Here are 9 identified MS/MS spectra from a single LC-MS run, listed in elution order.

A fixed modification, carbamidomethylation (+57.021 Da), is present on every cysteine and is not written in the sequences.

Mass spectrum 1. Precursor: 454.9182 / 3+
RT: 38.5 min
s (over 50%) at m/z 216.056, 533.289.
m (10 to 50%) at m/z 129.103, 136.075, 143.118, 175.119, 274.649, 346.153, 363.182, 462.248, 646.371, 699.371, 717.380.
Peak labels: y(1) = 175.12, y(3) = 363.18, y(4) = 462.25, y(5) = 533.29, y(6) = 646.37, b(7) = 717.38, y(3)-NH3 = 346.15, b(7)-H2O = 699.37
Potential peptides: {"VSKSDVTIAVGMR": "fairly high"}
Elemental formula: C57H103N17O19S
Calculated monoisotopic mass: 1361.7337 Da
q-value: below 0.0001
Neutral mass: 1361.733 Da
Residues whose order the peaks leave open: V1-T7, G11-M12

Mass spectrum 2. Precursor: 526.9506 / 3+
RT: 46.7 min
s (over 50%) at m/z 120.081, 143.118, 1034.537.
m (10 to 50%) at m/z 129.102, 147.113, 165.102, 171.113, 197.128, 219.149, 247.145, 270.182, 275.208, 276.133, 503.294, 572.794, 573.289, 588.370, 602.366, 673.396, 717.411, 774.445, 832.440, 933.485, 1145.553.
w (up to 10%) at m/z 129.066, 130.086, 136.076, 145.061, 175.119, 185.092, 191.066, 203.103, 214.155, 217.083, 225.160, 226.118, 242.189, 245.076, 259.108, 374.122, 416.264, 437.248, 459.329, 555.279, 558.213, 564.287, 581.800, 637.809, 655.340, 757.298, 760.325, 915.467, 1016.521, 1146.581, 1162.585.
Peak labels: y(1) = 147.11, y(2) = 275.21, y(4) = 459.33, y(5) = 588.37, y(6) = 717.41, y(7) = 832.44, y(8) = 933.49, y(9) = 1034.54, y(10) = 1162.59, y(10)^2 = 581.80, y(11)^2 = 655.34, b(2) = 171.11, b(3) = 270.18, y(1)-H2O = 129.10, y(1)-NH3 = 130.09, y(9)-H2O = 1016.52, y(10)-H2O^2 = 572.79, y(10)-NH3^2 = 573.29, a(2) = 143.12, a(3) = 242.19, internal TT-H2O = 185.09, internal TT = 203.10, internal TD = 217.08, internal VF-CO = 219.15, internal DE = 245.08, internal VF = 247.15, internal FQ = 276.13, internal DEE = 374.12, immonium F = 120.08
Potential peptides: {"GLVFQTTDEEALKK": "high"}
Elemental formula: C70H115N17O24
Calculated monoisotopic mass: 1577.8301 Da
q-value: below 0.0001
Neutral mass: 1577.830 Da
Residues whose order the peaks leave open: G1-L2, A11-L12

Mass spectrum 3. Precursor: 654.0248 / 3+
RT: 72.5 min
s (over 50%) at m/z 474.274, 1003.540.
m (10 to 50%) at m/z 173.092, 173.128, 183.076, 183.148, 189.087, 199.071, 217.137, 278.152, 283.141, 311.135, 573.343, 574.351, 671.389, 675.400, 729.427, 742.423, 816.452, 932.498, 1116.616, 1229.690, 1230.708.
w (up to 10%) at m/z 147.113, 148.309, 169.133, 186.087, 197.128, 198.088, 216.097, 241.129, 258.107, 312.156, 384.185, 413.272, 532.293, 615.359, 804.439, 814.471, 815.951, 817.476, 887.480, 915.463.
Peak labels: y(1) = 147.11, y(5) = 574.35, y(6) = 675.40, y(7) = 804.44, y(8) = 932.50, y(9) = 1003.54, y(10) = 1116.62, y(11) = 1229.69, y(11)^2 = 615.36, y(15)^2 = 815.95, y(8)-NH3 = 915.46, b(2)-H2O = 199.07, b(3)-H2O = 312.16, a(2) = 189.09, internal SVIL = 413.27
Potential peptides: {"ESLSQSVILAQETAEKVK": "high"}
Elemental formula: C84H146N22O31
Calculated monoisotopic mass: 1959.0524 Da
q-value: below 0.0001
Neutral mass: 1959.053 Da
Residues whose order the peaks leave open: E1-L3, S4-V7, A14-V17
Looks chimeric with: EAGAPIKGFAGAASGVVPVMK [z=3] - b(3) = 258.11, y(2) = 278.15, y(4) = 474.27, y(5) = 573.34, y(7) = 729.43

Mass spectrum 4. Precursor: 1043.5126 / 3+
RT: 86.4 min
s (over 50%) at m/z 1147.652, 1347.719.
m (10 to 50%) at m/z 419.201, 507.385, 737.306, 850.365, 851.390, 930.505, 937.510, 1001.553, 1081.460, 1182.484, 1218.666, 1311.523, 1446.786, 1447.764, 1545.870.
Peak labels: y(7) = 937.51, y(9) = 1147.65, y(10) = 1218.67, y(11) = 1347.72, y(12) = 1446.79, y(13) = 1545.87, b(3) = 419.20, b(6) = 737.31, b(9) = 1081.46, b(10) = 1182.48, b(11) = 1311.52
Potential peptides: {"RFDNGM[+15.9949]ICATENSAVVEAPIYKEWLAK": "fairly high"}
Elemental formula: C138H214N36O43S2
Calculated monoisotopic mass: 3127.5107 Da
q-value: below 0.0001
Neutral mass: 3127.516 Da
Residues whose order the peaks leave open: R1-D3, N4-M6, I7-A9, N12-A14, P19-I20, Y21-K27

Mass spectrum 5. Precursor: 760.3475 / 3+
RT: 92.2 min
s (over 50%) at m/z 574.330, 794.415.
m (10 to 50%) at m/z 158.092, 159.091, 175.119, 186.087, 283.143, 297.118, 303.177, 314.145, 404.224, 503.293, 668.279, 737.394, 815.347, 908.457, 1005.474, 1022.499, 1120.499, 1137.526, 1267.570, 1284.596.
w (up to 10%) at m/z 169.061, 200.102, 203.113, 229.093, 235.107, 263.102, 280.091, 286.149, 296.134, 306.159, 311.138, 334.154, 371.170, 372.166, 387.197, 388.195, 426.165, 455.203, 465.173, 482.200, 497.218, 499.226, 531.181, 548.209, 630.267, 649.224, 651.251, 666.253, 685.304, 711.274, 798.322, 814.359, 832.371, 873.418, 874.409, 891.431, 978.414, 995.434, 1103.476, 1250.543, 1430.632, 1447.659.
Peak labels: y(1) = 175.12, y(3) = 303.18, y(4) = 404.22, y(5) = 503.29, y(6) = 574.33, y(7) = 737.39, y(8) = 794.42, y(9) = 908.46, y(10) = 1022.50, y(11) = 1137.53, y(12) = 1284.60, y(13) = 1447.66, b(2) = 186.09, b(3) = 314.15, b(4) = 371.17, b(5) = 499.23, b(6) = 685.30, b(7) = 832.37, b(8) = 995.43, y(4)-NH3 = 387.20, y(9)-NH3 = 891.43, y(10)-NH3 = 1005.47, y(11)-NH3 = 1120.50, y(12)-NH3 = 1267.57, y(13)-NH3 = 1430.63, b(2)-NH3 = 169.06, b(3)-H2O = 296.13, b(3)-NH3 = 297.12, b(5)-NH3 = 482.20, b(6)-NH3 = 668.28, b(7)-H2O = 814.36, b(7)-NH3 = 815.35, b(8)-NH3 = 978.41, a(2) = 158.09, a(3) = 286.15, internal AQ = 200.10, internal NN = 229.09, internal YA = 235.11, internal FD = 263.10, internal FY-CO = 283.14, internal WF-CO = 306.16, internal FY = 311.14, internal WF = 334.15, internal GQW = 372.17, internal YFD = 426.17, internal WFY = 497.22, immonium W = 159.09
Potential peptides: {"NAQGQWFYFDNNGYAVTGAR": "high"}
Elemental formula: C103H139N29O31
Calculated monoisotopic mass: 2278.0192 Da
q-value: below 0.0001
Neutral mass: 2278.021 Da
Residues whose order the peaks leave open: N1-A2, G18-A19

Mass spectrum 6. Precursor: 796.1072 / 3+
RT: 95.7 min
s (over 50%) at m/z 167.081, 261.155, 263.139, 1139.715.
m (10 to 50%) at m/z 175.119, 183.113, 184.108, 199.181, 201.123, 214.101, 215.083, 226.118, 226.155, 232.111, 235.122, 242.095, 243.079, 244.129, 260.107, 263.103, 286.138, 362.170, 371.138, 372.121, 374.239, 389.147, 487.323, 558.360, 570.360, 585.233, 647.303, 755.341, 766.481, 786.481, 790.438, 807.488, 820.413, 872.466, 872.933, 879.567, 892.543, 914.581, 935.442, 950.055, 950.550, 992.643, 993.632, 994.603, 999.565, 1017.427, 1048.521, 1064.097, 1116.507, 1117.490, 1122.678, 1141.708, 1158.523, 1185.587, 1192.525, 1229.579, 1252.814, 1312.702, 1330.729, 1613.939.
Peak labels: y(2) = 261.16, y(3) = 374.24, y(4) = 487.32, y(5) = 558.36, y(7) = 786.48, y(8) = 914.58, y(10) = 1139.72, y(10)^2 = 570.36, y(11) = 1252.81, y(14) = 1613.94, y(14)^2 = 807.49, y(16)^2 = 892.54, y(17)^2 = 950.06, y(18)^2 = 999.57, y(19)^2 = 1064.10, b(2) = 260.11, b(3) = 389.15, y(2)-NH3 = 244.13, y(10)-NH3 = 1122.68, b(2)-H2O = 242.10, b(2)-NH3 = 243.08, b(3)-H2O = 371.14, b(3)-NH3 = 372.12, b(5)-H2O = 585.23, b(7)-H2O = 755.34, b(9)-H2O = 1017.43, b(10)-H2O = 1116.51, b(10)-NH3 = 1117.49, b(11)-H2O = 1229.58, a(2) = 232.11, precursor-NH3^3 = 790.44, internal PK = 226.16, internal FD = 263.10, internal DGI = 286.14, internal FDV = 362.17, y(17)^2 isotope = 950.55
Potential peptides: {"QMEVDGIFDVLPKKEVALLNK": "high"}
Elemental formula: C108H180N26O32S
Calculated monoisotopic mass: 2385.2978 Da
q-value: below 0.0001
Neutral mass: 2385.300 Da
Residues whose order the peaks leave open: Q1-M2, G6-I7, F8-V10, P12-K13, E15-V16, N20-K21

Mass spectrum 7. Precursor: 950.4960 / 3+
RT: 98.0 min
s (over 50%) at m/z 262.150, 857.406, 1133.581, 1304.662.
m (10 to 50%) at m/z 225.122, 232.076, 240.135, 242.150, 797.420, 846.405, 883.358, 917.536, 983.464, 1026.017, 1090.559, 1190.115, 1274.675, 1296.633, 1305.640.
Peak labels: y(2) = 262.15, y(7) = 846.41, y(8) = 983.46, y(13)^2 = 797.42, y(17)^2 = 1026.02, y(19)^2 = 1133.58, y(20)^2 = 1190.12, y(22)^2 = 1304.66, b(2) = 242.15, b(2)-NH3 = 225.12
Potential peptides: {"LQNDLSQQLTDLREVLHQNLNDSR": "fairly high"}
Elemental formula: C118H197N39O43
Calculated monoisotopic mass: 2848.4427 Da
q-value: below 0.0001
Neutral mass: 2848.466 Da
Residues whose order the peaks leave open: L1-Q2, N3-D4, S6-Q7, Q8-D11, L12-L16, Q18-D22, S23-R24

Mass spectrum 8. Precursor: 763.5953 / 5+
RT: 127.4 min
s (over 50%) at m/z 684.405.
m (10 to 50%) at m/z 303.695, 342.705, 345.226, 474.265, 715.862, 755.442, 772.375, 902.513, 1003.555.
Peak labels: y(3) = 345.23, y(4) = 474.27, y(6) = 684.41, y(6)^2 = 342.71, y(7) = 755.44, y(8) = 902.51, y(9) = 1003.56, b(7) = 772.38, b(12)^2 = 715.86
Potential peptides: {"ARENIGMVFQHFNLFPHMTVLDNVTFAPIELGR": "fairly high"}
Elemental formula: C174H265N47O46S2
Calculated monoisotopic mass: 3812.9283 Da
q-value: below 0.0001
Neutral mass: 3812.940 Da
Residues whose order the peaks leave open: A1-M7, V8-F12, N13-V24, P28-I29, L31-R33

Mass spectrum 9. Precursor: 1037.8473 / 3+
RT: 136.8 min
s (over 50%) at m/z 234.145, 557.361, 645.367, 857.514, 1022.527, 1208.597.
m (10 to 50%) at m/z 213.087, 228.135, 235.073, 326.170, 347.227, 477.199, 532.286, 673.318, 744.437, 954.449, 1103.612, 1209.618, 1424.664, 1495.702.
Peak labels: y(2) = 234.15, y(3) = 347.23, y(5) = 557.36, y(9) = 1022.53, y(10) = 1208.60, y(12) = 1424.66, y(13) = 1495.70, b(2) = 235.07, b(4) = 477.20, b(6)-H2O = 673.32, internal PVE = 326.17
Potential peptides: {"SM[+15.9949]IETLTDTPVELGIASEWGYNMPLLSK": "fairly high"}
Elemental formula: C138H219N31O46S2
Calculated monoisotopic mass: 3110.5192 Da
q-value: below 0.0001
Neutral mass: 3110.520 Da
Residues whose order the peaks leave open: S1-M2, I3-E4, T5-I15, S17-E18, G20-M23, P24-L25, S27-K28

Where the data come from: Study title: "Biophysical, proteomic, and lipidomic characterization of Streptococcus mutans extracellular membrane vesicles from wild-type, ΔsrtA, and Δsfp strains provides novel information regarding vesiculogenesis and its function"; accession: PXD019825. Organism(s): Streptococcus mutans serotype C. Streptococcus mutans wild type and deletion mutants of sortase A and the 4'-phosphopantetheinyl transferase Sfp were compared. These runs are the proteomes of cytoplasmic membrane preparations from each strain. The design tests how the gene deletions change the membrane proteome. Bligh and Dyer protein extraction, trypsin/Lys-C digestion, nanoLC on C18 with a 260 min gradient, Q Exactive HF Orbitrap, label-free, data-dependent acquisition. Sample conditions: material: cytoplasmic membrane; medium: Terleckyj defined medium; genotype: sfp deletion. Digested with trypsin. Instrument of acquisition: Q Exactive HF.